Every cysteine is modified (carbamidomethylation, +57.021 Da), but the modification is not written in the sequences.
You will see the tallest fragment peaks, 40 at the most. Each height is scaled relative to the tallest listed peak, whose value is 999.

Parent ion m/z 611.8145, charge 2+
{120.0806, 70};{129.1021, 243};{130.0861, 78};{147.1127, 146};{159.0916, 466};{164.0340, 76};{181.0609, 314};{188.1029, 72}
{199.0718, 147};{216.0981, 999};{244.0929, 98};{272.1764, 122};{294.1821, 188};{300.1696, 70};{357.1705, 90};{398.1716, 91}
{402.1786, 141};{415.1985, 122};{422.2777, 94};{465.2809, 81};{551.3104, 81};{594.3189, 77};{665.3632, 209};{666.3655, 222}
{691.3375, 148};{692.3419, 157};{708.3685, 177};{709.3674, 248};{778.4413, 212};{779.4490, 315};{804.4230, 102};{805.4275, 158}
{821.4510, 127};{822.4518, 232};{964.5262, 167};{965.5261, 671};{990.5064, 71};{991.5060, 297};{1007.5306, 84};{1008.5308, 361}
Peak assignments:
| m/z | ion |
|---|---|
| 120.0806 | imm(F) |
| 129.1021 | y1-18 |
| 130.0861 | y1-17 |
| 147.1127 | y1 |
| 159.0916 | imm(W) |
| 188.1029 | a2 |
| 199.0718 | b2-17 |
| 216.0981 | b2 |
| 244.0929 | int NE |
| 272.1764 | int WL-28 |
| 294.1821 | y2 |
| 300.1696 | int WL |
| 402.1786 | b3 |
| 465.2809 | y3 |
| 594.3189 | y4 |
| 691.3375 | y5-17 |
| 708.3685 | y5 |
| 804.4230 | y6-17 |
| 821.4510 | y6 |
| 990.5064 | y7-17 |
| 1007.5306 | y7 |
Leading candidate: SQWLNEK[Carbamyl]FK
Confidence: highly likely
PTMs: carbamylation on K7
Elemental formula: C56H83N15O16
Theoretical neutral mass: 1221.6142 Da
Precursor error: +0.2 ppm
Bonds covered: 7 of 8
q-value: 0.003
Measured neutral mass: 1221.614 Da
Order taken from the database: S1-Q2

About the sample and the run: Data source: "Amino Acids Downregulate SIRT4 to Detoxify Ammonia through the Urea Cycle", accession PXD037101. Origin (species): Mus musculus. Sample conditions: material: liver; extract: carbamyl-lysine peptide immunoenrichment. Digestion enzyme: trypsin. The measurements used Orbitrap Fusion Lumos as the mass spectrometer and HCD for fragmentation.